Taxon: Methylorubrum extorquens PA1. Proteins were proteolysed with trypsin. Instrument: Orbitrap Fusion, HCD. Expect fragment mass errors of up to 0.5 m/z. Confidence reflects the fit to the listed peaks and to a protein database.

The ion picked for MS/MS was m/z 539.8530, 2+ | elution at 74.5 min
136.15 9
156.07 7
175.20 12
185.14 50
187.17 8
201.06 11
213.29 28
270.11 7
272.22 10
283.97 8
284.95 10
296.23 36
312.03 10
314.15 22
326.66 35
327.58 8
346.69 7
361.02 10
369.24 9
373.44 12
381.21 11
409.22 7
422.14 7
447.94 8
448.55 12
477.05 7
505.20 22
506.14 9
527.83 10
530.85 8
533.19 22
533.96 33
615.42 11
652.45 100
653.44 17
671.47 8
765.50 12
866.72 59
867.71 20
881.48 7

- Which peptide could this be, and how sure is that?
  1) IVTLPIGLPR - 0.99

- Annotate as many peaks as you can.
    652.45 y6
  866.72 y8
  185.14 a2
  296.23 b3-H2O
  326.66 y6(2+)
  213.29 b2
  314.15 b3
  867.71 y8 M+1
  653.44 y6 M+1
  175.20 y1
  765.50 y7
  272.22 y2
  530.85 precursor-H2O(2+)
  409.22 b4-H2O